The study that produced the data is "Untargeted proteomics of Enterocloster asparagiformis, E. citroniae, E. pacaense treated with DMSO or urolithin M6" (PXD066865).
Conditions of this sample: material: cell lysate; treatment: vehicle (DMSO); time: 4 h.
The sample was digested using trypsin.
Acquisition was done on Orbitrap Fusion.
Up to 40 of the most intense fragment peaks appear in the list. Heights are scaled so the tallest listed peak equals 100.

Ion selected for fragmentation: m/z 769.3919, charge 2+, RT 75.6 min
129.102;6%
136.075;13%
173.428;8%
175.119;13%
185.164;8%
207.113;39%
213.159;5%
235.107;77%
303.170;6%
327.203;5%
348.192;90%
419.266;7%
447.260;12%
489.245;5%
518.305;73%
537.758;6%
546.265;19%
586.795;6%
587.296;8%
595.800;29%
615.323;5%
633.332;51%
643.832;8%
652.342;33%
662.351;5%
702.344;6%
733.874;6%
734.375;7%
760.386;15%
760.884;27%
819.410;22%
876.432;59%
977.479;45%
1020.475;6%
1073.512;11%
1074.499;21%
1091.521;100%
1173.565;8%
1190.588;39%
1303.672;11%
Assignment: AYLVNTGWN(deam)GTGKR
Estimated probability: 0.99
Chemical formula: C68H104N20O21 | Calculated mass: 1536.7685 Da | Precursor error: +0.5 ppm | Explained intensity: 97% | Backbone bonds with an ion: 10 of 13 | Residues whose order the peaks leave open: G10-K13
Peaks accounted for: 136.075: Imm-Y, 175.119: y1, 185.164: int(LV-28), 207.113: a2, 213.159: int(LV), 235.107: b2, 327.203: int(LVN), 348.192: b3, 419.266: a4, 447.260: b4, 489.245: y9^2+, 518.305: y5, 546.265: y10^2+, 586.795: y11-18^2+, 587.296: y11-18^2+ isotope, 595.800: y11^2+, 615.323: y6-18, 633.332: y6, 643.832: y12-17^2+, 652.342: y12^2+, 662.351: b6, 702.344: b7-17, 733.874: y13^2+, 734.375: y13^2+ isotope, 760.386: parent-18^2+, 760.884: parent-17^2+, 819.410: y7, 876.432: y8, 977.479: y9, 1020.475: b9, 1073.512: y10-18, 1074.499: y10-17, 1091.521: y10, 1173.565: y11-17, 1190.588: y11, 1303.672: y12